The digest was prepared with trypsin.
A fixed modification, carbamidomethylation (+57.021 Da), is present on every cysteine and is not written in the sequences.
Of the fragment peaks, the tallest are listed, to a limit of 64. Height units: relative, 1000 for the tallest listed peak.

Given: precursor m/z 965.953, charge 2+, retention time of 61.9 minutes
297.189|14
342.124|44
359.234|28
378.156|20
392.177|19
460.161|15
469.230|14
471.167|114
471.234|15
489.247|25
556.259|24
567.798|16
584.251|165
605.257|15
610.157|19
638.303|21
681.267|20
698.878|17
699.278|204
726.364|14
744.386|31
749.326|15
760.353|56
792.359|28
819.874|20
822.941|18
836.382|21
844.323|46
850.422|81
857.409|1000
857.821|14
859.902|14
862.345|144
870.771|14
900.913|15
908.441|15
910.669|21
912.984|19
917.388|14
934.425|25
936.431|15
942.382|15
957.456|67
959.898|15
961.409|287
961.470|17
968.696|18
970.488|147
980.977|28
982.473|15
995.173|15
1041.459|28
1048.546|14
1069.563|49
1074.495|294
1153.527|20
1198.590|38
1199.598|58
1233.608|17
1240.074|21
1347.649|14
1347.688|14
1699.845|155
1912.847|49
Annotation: {"b3": 342.124, "y3": 359.234, "int LDY": 392.177, "int PEEL": 469.230, "b4": 471.167, "a5": 556.259, "b5": 584.251, "b6-H2O": 681.267, "b6": 699.278, "y7": 760.353, "b7-H2O": 844.323, "y8": 857.409, "y15^2": 859.902, "b7": 862.345, "y16^2": 908.441, "precursor-NH3^2": 957.456, "b8": 961.409, "y9": 970.488, "y10": 1069.563, "b9": 1074.495, "b10-H2O": 1153.527, "y12": 1347.649}
Peptide matches:
#1 DPEELDYVIPGNDDAIR 99%
Modified residues: none
Elemental formula: C83H127N21O32
Share of listed intensity explained: 72%
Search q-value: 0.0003